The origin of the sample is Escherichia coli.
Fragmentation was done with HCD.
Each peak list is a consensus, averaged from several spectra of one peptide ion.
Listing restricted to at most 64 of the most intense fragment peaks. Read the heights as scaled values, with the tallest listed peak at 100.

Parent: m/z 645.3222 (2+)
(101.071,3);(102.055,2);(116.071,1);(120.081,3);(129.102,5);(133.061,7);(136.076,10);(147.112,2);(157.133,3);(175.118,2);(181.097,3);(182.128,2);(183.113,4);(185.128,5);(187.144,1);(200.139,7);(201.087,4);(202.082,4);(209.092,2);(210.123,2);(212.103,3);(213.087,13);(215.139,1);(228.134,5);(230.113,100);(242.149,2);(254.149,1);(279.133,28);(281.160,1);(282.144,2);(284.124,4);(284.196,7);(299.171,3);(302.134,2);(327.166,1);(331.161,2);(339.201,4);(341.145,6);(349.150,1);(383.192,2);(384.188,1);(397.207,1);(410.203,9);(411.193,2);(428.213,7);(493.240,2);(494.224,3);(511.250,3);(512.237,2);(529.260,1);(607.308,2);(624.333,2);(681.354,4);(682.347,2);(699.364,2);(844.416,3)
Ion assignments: y1 +N (133.061) | y2 +P (230.113) | y3 +T (331.161) | b2 +QV (228.134) | b3 +A (299.171) | b4 +E (428.213) | b5 +T (529.260) | b7 +IG (699.364) | y2-H2O (212.103) | y2-NH3 (213.087) | b2-H2O (210.123) | b3-H2O (281.160) | b3-NH3 (282.144) | b4-H2O (410.203) | b5-H2O (511.250) | b5-NH3 (512.237) | b6-H2O (624.333) | b7-H2O (681.354) | b8-H2O (844.416) | a1 (101.071) | a2 (200.139) | internal TI-CO (187.144) | internal AE (201.087) | internal TI (215.139) | internal AET-H2O (284.124) | internal AET (302.134) | immonium E (102.055) | immonium Y (136.076) | b7-H2O+i (682.347)
Top hit: QVAETIGYPTPN
ID confidence: 0.99
PTMs: none; Calculated mass: 1288.6299 Da; Matched intensity: 67%; Protein: Spermidine/putrescine-binding periplasmic protein (potD, P0AFK9); Order not fixed by the main ion series: Q1-V2, I6-G7, Y8-P9